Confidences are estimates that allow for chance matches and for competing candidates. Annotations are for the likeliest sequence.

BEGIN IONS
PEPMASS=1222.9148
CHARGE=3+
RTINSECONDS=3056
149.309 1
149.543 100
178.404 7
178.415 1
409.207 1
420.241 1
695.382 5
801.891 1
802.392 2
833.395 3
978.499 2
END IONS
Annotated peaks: y7 (695.382) | y10 (978.499) | y16++ (801.891) | b1 (420.241) | b5 (833.395) | y16++ iso1 (802.392)
Plausible peptides:
1. (+304.21)-DPDSNPYSLLDTSEPEPPVDSEPGEPPPASAR, 60%

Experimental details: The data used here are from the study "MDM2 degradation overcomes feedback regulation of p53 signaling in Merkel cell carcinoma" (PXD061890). Sampled organism(s): Homo sapiens. Protease for the digest: trypsin. Instrument: Orbitrap Fusion Lumos; fragmentation: HCD.